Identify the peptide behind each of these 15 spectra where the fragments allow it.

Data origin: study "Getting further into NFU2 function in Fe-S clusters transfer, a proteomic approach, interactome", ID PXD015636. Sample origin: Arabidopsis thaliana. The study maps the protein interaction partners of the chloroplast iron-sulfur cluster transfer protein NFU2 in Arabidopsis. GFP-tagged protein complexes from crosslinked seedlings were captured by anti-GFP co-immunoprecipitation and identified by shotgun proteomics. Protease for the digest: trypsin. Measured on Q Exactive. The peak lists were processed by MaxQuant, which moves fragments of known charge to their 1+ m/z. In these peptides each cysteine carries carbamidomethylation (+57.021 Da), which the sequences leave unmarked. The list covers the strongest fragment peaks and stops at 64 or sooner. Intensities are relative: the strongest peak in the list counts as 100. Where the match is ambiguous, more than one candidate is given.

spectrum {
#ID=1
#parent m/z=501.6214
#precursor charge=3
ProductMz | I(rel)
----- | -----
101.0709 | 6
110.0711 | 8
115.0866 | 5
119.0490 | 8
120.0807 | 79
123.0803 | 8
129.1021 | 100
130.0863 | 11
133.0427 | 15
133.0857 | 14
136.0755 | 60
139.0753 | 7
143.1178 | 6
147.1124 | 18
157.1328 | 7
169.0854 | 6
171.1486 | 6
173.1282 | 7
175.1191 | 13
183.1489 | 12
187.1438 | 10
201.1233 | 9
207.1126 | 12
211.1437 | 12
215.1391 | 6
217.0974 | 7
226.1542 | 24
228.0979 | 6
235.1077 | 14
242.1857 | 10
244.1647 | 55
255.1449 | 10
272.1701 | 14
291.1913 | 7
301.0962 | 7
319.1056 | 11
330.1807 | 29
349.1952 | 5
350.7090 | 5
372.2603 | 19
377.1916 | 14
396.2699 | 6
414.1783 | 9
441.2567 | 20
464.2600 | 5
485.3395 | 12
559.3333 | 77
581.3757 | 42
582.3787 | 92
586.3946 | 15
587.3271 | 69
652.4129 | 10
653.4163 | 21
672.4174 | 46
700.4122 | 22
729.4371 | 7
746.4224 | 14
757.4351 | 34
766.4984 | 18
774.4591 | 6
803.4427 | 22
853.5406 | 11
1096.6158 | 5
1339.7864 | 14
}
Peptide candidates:
* YGRPLLGCTIKPK (99%)
Calculated mass: 1501.8439 Da
Mass error: -1.0 ppm
Ions assigned: 129.1021 y1-H2O | 130.0863 y1-NH3 | 133.0427 C(cam) immonium | 136.0755 Y immonium | 147.1124 y1 | 226.1542 y2-H2O | 244.1647 y2 | 301.0962 internal GCT-H2O | 319.1056 internal GCT | 349.1952 a3 | 350.7090 b6++ | 372.2603 y3 | 377.1916 b3 | 485.3395 y4 | 559.3333 a5 | 586.3946 y5 | 587.3271 b5 | 672.4174 a6 | 700.4122 b6 | 729.4371 a7 | 746.4224 y6 | 757.4351 b7 | 803.4427 y7 | 1339.7864 y12

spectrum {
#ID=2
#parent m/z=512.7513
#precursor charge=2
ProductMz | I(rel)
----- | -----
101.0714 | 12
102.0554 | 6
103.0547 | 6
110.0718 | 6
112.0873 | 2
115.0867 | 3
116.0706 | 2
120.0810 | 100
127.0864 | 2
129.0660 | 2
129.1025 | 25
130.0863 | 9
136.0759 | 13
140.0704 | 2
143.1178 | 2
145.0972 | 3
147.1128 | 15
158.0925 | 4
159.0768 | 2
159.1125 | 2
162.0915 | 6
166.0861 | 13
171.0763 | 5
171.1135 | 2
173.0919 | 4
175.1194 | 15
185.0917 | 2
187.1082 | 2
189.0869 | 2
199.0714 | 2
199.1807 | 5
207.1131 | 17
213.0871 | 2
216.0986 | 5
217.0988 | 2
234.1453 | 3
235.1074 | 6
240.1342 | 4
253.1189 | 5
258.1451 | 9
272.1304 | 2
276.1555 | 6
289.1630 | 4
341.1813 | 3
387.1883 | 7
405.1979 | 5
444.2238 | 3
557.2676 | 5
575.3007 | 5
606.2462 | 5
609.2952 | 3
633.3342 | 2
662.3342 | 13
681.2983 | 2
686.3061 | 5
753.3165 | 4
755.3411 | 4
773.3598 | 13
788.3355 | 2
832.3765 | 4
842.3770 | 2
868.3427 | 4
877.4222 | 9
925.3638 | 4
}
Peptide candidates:
* FSQSGIEEK (99%)
Calculated mass: 1023.4873 Da
Mass error: +0.7 ppm
Ions assigned: 101.0714 Q immonium | 102.0554 E immonium | 120.0810 F immonium | 129.1025 y1-H2O | 130.0863 y1-NH3 | 143.1178 internal GI-CO | 147.1128 y1 | 171.1135 internal GI | 207.1131 a2 | 216.0986 internal SQ | 217.0988 b2-H2O | 235.1074 b2 | 258.1451 y2-H2O | 276.1555 y2 | 387.1883 y3-H2O | 405.1979 y3 | 575.3007 y5 | 662.3342 y6 | 773.3598 y7-NH3 | 877.4222 y8

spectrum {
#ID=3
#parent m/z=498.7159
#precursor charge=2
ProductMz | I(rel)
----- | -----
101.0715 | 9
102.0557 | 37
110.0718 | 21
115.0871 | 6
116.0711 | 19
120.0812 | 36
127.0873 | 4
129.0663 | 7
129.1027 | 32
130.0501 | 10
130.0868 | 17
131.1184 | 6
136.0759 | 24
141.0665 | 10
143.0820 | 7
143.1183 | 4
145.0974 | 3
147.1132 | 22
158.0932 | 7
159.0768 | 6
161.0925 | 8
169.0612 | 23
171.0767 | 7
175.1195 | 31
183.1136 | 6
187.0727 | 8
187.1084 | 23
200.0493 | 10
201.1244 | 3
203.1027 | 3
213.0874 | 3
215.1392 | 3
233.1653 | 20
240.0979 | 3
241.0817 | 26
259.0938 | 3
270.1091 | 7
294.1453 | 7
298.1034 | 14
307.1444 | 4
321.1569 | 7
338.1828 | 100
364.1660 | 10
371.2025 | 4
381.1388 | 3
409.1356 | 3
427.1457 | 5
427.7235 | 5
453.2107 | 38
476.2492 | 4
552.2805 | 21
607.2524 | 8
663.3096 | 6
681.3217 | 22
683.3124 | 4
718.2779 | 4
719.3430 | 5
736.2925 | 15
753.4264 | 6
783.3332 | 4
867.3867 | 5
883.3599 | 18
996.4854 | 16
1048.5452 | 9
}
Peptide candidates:
* EGEEVDYR (99%)
Calculated mass: 995.4196 Da
Mass error: -2.4 ppm
Ions assigned: 102.0557 a1 | 136.0759 Y immonium | 158.0932 y1-NH3 | 159.0768 a2 | 169.0612 b2-H2O | 175.1195 y1 | 187.0727 b2 | 241.0817 internal EE-H2O | 259.0938 internal EE | 298.1034 b3-H2O | 321.1569 y2-NH3 | 338.1828 y2 | 427.1457 b4-H2O | 453.2107 y3 | 552.2805 y4 | 663.3096 y5-H2O | 681.3217 y5 | 867.3867 y7

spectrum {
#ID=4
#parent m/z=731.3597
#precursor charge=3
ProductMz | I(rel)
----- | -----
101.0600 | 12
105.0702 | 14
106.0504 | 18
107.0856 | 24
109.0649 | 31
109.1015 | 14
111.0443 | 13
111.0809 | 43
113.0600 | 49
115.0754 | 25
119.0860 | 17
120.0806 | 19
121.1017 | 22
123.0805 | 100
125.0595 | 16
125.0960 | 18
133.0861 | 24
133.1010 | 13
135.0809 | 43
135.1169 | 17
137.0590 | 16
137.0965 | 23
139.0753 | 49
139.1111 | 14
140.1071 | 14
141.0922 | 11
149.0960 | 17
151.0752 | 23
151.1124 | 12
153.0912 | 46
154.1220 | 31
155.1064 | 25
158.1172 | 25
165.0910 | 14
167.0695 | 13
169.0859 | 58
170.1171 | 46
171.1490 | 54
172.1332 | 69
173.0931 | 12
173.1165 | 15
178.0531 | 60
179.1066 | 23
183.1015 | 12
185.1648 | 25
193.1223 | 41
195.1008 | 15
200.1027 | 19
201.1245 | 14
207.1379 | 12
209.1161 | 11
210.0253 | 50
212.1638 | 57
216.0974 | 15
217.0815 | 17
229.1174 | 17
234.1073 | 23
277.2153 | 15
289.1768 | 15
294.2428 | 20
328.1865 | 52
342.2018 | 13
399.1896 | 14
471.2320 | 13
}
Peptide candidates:
* VLDLLEDACESLLDSITAQS (60%)
Ions assigned: 106.0504 y1 | 185.1648 a2 | 216.0974 y2-H2O | 217.0815 y2-NH3 | 234.1073 y2 | 328.1865 b3

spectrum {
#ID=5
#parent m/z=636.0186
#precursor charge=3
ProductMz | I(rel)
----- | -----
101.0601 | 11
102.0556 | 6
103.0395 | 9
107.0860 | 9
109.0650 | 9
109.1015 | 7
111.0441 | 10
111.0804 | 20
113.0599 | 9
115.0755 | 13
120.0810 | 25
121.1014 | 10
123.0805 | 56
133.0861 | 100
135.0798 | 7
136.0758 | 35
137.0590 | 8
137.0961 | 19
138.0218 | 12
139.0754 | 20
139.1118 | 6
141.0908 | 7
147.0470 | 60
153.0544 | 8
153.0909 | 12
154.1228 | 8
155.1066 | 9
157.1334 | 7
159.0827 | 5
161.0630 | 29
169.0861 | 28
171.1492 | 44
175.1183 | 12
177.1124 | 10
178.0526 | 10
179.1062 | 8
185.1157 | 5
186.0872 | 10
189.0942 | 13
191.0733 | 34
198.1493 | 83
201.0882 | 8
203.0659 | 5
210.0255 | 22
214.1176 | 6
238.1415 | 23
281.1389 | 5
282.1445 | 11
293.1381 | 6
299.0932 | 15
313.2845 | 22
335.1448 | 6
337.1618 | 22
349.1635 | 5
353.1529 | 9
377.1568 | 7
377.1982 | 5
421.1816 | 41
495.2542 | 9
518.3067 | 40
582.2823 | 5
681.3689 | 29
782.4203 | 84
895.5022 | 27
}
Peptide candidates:
* EAVNVSLANLLTYPFVR (90%)
Calculated mass: 1905.0360 Da
Mass error: -1.1 ppm
Ions assigned: 102.0556 a1 | 120.0810 F immonium | 136.0758 Y immonium | 175.1183 y1 | 201.0882 b2 | 282.1445 b3-H2O | 495.2542 b5-H2O | 518.3067 y4 | 582.2823 b6-H2O | 681.3689 y5 | 782.4203 y6 | 895.5022 y7

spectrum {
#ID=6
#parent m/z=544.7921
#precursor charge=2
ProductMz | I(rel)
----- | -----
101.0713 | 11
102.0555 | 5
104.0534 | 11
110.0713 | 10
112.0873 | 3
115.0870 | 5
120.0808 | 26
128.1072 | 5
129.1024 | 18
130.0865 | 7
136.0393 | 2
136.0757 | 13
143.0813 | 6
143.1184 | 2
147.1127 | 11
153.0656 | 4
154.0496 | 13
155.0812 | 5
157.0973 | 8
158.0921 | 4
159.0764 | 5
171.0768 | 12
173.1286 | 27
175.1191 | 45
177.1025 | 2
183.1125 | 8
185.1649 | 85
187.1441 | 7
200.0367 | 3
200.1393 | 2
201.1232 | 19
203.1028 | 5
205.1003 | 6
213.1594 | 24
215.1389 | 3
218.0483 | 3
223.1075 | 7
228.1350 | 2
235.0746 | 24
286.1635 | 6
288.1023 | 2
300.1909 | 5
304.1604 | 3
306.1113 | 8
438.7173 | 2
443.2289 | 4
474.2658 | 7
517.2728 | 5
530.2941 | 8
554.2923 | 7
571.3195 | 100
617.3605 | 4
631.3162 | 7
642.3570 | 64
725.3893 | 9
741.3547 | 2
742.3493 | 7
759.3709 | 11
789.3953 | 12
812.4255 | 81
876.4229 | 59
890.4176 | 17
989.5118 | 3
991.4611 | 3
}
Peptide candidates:
* VLSM[+15.9949]APGLER (99%)
Calculated mass: 1087.5696 Da
Mass error: +0.1 ppm
Ions assigned: 102.0555 E immonium | 104.0534 M immonium | 112.0873 R-NH3 immonium | 155.0812 internal PG | 158.0921 y1-NH3 | 173.1286 internal LS-CO | 175.1191 y1 | 183.1125 internal LS-H2O | 185.1649 a2 | 201.1232 internal LS | 213.1594 b2 | 235.0746 internal SM[+15.9949] | 286.1635 y5++ | 288.1023 internal SM[+15.9949]A-H2O | 300.1909 b3 | 304.1604 y2 | 306.1113 internal SM[+15.9949]A | 438.7173 y8++ | 474.2658 y4 | 554.2923 y5-NH3 | 571.3195 y5 | 642.3570 y6 | 725.3893 y7-CH4SO | 789.3953 y7 | 812.4255 y8-CH4SO | 876.4229 y8 | 989.5118 y9

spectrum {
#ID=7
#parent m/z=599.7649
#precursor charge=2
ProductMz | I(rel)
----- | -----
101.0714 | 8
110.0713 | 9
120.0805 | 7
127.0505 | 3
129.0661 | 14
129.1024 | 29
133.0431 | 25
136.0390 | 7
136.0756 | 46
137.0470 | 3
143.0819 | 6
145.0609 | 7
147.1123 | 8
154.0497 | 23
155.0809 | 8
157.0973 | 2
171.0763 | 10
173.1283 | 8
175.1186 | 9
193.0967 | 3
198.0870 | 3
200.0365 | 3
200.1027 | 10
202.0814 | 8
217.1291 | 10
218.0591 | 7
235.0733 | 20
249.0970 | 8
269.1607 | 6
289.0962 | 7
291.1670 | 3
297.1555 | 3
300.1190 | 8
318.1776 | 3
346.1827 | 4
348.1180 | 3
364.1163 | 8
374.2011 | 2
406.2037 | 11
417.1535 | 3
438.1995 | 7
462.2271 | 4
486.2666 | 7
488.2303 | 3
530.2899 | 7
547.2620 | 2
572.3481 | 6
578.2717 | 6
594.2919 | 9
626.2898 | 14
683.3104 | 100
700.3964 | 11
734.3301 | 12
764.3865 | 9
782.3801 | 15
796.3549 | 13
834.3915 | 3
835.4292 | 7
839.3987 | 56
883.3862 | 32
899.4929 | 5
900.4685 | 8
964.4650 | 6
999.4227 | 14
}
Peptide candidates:
* M[+15.9949]SEHFM[+15.9949]GLSK (90%)
Calculated mass: 1197.5158 Da
Mass error: -0.5 ppm
Ions assigned: 110.0713 H immonium | 120.0805 F immonium | 129.1024 y1-H2O | 147.1123 y1 | 171.0763 b2-CH4SO | 235.0733 b2 | 300.1190 b3-CH4SO | 364.1163 b3 | 964.4650 y8

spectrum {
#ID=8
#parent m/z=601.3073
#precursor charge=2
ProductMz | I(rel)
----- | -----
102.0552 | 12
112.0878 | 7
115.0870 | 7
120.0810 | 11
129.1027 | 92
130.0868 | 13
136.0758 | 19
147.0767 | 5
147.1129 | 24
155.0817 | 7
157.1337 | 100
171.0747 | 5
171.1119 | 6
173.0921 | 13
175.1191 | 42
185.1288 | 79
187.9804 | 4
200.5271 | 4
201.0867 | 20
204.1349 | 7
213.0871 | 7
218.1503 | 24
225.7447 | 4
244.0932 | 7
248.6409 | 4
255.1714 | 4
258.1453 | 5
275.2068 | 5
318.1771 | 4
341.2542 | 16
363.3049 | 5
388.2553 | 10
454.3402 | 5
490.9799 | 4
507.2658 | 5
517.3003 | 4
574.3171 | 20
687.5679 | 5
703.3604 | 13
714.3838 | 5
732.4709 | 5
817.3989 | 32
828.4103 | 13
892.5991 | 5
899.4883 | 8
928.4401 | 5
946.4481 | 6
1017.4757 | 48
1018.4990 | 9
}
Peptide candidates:
* ALAENEGEGLAK (65%)
* ALAENEGEGIAK (35%)
Leucine and isoleucine cannot be told apart here.
Ions assigned for the first candidate: 102.0552 E immonium | 129.1027 y1-H2O | 130.0868 y1-NH3 | 147.1129 y1 | 157.1337 a2 | 171.1119 internal GL | 173.0921 internal AE-CO | 185.1288 b2 | 201.0867 internal AE | 218.1503 y2 | 244.0932 internal EN | 388.2553 y4 | 517.3003 y5 | 574.3171 y6 | 703.3604 y7 | 817.3989 y8 | 928.4401 y9-H2O | 946.4481 y9 | 1017.4757 y10

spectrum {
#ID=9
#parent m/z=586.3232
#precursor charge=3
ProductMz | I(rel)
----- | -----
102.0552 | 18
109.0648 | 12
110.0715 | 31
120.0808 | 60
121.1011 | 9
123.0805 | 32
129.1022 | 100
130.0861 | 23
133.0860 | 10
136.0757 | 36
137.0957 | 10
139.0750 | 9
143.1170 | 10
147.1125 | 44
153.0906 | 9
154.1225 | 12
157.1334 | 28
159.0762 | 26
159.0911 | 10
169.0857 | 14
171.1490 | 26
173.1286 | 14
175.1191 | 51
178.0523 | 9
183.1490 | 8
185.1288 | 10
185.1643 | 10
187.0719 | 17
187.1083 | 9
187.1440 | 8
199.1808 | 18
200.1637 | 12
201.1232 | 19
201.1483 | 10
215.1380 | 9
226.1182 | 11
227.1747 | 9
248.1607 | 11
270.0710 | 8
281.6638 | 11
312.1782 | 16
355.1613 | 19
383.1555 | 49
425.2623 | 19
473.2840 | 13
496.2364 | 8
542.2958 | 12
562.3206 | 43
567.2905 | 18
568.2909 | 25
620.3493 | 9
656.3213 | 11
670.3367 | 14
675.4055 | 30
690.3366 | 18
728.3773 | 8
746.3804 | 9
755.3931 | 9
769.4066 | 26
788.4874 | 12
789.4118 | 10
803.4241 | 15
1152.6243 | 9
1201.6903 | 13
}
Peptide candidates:
* NLLEEIQELLRMQK (70%)
Ions assigned: 102.0552 E immonium | 129.1022 y1-H2O | 130.0861 y1-NH3 | 147.1125 y1 | 281.6638 y4++ | 562.3206 y4 | 675.4055 y5 | 788.4874 y6

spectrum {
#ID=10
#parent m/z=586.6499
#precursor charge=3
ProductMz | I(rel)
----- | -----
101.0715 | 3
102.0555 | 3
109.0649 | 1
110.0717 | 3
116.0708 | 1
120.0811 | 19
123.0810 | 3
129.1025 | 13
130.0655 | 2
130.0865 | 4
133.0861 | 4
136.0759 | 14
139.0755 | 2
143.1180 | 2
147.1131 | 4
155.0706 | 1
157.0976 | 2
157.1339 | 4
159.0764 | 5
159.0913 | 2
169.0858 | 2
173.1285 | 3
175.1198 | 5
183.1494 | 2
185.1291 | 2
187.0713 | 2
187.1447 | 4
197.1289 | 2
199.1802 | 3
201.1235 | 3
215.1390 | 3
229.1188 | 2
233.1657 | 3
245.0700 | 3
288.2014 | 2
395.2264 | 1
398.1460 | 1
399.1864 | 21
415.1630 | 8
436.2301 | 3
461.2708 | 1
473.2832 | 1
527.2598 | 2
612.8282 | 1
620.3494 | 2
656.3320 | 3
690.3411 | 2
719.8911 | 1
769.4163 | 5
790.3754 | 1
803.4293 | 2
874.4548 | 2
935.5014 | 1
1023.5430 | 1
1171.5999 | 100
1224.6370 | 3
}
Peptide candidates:
* VGYTISTDALDALYKK (90%)
Calculated mass: 1756.9247 Da
Mass error: +1.8 ppm
Ions assigned: 129.1025 a2 | 130.0865 y1-NH3 | 136.0759 Y immonium | 147.1131 y1 | 157.0976 b2 | 461.2708 y8++ | 612.8282 y11++ | 719.8911 y13++ | 1224.6370 y11

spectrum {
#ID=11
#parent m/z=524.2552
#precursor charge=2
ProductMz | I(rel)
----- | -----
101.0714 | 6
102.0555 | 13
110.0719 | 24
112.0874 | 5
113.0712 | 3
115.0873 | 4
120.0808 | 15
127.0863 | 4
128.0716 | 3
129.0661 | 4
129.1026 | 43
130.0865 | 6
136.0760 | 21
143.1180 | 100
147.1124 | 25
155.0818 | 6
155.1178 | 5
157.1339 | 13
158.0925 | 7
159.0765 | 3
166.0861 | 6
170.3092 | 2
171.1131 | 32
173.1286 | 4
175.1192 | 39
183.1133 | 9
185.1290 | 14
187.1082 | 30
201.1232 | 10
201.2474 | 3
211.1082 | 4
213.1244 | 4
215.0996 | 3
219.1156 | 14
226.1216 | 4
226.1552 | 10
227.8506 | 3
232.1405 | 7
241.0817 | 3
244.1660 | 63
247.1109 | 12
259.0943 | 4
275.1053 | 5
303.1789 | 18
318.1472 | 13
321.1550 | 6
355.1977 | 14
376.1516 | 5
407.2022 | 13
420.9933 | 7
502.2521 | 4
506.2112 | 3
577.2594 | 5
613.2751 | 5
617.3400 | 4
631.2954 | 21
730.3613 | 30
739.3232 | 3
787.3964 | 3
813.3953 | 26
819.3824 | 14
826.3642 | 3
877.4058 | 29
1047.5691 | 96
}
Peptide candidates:
* AVM[+15.9949]VEEEPK (99%)
Calculated mass: 1046.4954 Da
Mass error: +0.4 ppm
Ions assigned: 102.0555 E immonium | 129.1026 y1-H2O | 130.0865 y1-NH3 | 143.1180 a2 | 147.1124 y1 | 171.1131 b2 | 226.1552 y2-H2O | 244.1660 y2 | 318.1472 b3 | 355.1977 y3-H2O | 376.1516 internal M[+15.9949]VE | 502.2521 y4 | 631.2954 y5 | 730.3613 y6 | 813.3953 y7-CH4SO | 877.4058 y7

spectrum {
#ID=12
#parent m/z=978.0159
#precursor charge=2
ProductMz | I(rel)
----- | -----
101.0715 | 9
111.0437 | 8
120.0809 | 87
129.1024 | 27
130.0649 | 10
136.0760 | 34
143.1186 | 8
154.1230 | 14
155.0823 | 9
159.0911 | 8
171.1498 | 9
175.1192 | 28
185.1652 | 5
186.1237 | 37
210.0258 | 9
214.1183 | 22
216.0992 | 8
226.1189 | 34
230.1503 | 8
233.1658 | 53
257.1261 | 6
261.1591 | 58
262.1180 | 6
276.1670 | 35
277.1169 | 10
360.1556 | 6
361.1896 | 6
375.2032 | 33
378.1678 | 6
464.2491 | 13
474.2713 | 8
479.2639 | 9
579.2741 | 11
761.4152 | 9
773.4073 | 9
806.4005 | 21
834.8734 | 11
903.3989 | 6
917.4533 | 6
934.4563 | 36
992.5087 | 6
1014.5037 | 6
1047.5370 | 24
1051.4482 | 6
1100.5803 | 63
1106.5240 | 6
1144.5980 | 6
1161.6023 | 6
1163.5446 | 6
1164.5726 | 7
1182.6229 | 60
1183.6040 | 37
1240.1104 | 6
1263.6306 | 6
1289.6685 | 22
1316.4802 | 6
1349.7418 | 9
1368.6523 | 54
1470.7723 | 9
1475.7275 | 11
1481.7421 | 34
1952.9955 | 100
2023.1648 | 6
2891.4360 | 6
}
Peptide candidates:
* IFNVLGEPVDNLGPVDTR (90%)
Calculated mass: 1954.0160 Da
Mass error: +0.6 ppm
From protein: ATP synthase subunit beta, chloroplastic (atpB, P19366)
Residues: 110-127
Ions assigned: 120.0809 F immonium | 175.1192 y1 | 233.1658 a2 | 261.1591 b2 | 276.1670 y2 | 361.1896 internal FNV | 375.2032 b3 | 474.2713 b4 | 773.4073 b7 | 1182.6229 y11 | 1368.6523 y13 | 1481.7421 y14

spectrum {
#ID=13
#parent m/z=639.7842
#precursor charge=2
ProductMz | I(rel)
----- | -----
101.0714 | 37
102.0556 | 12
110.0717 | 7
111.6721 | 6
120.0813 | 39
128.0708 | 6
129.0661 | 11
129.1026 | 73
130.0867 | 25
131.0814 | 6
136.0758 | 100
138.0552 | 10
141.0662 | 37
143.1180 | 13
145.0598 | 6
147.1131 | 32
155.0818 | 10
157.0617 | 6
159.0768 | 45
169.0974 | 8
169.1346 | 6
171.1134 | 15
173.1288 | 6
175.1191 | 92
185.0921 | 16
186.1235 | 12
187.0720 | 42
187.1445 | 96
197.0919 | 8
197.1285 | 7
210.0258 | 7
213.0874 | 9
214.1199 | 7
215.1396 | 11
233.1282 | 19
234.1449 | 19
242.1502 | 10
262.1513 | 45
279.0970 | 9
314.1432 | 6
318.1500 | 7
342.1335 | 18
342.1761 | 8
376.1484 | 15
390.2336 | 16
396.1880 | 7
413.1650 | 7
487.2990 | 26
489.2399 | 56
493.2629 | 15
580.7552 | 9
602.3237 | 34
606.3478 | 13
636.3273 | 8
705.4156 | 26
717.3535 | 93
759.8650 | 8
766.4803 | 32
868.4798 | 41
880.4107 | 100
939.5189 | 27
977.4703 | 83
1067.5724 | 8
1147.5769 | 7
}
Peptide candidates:
* GEDPYDDNVVR (99%)
Calculated mass: 1277.5524 Da
Mass error: +1.1 ppm
Ions assigned: 102.0556 E immonium | 136.0758 Y immonium | 159.0768 a2 | 175.1191 y1 | 185.0921 internal DP-CO | 186.1235 internal NV-CO | 187.0720 b2 | 213.0874 internal DP | 214.1199 internal NV | 279.0970 internal YD | 376.1484 internal DPY | 487.2990 y4 | 489.2399 y8++ | 602.3237 y5 | 717.3535 y6 | 880.4107 y7 | 977.4703 y8

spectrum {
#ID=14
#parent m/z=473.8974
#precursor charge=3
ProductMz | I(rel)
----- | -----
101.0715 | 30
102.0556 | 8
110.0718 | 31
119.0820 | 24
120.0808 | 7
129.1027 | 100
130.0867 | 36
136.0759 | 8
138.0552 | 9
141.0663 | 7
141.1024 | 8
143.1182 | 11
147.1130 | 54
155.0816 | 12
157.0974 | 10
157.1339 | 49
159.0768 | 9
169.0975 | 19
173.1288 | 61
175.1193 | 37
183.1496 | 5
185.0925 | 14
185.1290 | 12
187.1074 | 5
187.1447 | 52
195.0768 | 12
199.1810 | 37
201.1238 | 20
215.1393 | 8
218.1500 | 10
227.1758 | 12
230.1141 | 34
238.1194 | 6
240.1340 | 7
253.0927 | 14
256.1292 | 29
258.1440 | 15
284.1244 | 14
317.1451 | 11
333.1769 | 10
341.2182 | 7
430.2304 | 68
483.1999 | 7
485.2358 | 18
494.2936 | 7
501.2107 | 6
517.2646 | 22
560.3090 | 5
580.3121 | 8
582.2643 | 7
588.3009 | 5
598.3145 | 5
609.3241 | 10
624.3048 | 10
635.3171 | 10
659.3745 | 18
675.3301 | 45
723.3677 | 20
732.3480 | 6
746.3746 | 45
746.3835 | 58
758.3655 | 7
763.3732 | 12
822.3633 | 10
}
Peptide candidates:
* TTRRGSSNHM[+15.9949]EK (60%)
Ions assigned: 102.0556 E immonium | 110.0718 H immonium | 129.1027 y1-H2O | 130.0867 y1-NH3 | 147.1130 y1 | 185.0925 b2-H2O | 258.1440 y2-H2O | 746.3835 b7

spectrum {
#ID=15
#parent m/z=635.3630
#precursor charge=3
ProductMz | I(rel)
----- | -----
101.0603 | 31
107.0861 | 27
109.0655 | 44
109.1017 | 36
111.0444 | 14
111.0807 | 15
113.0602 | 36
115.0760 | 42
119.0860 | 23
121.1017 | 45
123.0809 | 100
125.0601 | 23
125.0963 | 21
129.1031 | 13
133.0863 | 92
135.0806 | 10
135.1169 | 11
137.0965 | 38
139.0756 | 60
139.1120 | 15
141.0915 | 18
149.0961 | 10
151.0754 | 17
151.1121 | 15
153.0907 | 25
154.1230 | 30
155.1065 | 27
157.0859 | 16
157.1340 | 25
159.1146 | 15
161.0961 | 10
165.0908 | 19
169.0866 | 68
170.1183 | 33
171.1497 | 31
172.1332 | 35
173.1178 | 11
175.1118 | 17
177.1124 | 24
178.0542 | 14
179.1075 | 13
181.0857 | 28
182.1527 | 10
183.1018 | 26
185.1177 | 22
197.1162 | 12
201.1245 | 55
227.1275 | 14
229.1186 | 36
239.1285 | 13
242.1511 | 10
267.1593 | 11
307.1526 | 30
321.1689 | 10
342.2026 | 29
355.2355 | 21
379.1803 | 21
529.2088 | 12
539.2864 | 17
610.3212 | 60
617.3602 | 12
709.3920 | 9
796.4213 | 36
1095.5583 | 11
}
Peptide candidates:
* DLILQIIGEISVAGATYK (90%)
Calculated mass: 1903.0666 Da
Mass error: +0.3 ppm
Ions assigned: 129.1031 y1-H2O | 201.1245 a2 | 229.1186 b2 | 342.2026 b3 | 539.2864 y5 | 610.3212 y6 | 709.3920 y7 | 796.4213 y8